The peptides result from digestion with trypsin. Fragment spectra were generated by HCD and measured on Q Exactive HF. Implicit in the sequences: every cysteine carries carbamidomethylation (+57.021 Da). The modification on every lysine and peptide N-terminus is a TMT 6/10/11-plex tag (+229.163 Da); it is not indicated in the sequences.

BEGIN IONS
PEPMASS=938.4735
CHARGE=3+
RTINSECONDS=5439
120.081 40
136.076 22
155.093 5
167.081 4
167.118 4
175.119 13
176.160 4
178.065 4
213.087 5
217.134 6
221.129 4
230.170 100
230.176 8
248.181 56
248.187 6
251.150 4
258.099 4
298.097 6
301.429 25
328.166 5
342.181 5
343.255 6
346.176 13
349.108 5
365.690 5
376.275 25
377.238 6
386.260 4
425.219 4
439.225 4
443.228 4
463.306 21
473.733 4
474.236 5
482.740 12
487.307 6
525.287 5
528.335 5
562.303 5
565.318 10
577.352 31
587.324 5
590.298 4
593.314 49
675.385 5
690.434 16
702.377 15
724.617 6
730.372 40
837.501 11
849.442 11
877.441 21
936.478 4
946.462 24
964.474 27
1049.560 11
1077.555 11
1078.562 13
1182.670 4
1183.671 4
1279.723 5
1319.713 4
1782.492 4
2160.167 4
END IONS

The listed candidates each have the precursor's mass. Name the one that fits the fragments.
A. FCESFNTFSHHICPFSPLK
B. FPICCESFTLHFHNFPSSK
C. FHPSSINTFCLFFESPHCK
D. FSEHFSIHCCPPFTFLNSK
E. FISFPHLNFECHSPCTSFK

D, which is FSEHFSIHCCPPFTFLNSK.

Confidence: secure, 99%
Peak assignments:
376.275 y1
463.306 y2
577.352 y3
690.434 y4
837.501 y5
1182.670 y8
1279.723 y9
377.238 b1
593.314 b3
730.372 b4
365.690 b4²⁺
877.441 b5
439.225 b5²⁺
964.474 b6
482.740 b6²⁺
1077.555 b7
946.462 b6-H2O
473.733 b6-H2O²⁺
565.318 a3
702.377 a4
849.442 a5
936.478 a6
1049.560 a7
251.150 int. IH
298.097 int. HC
328.166 int. PFT-H2O
342.181 int. PPF
346.176 int. PFT
443.228 int. PPFT
590.298 int. PPFTF
120.081 immonium F
230.170 cleaved tag
1078.562 b7+i
1183.671 y8+i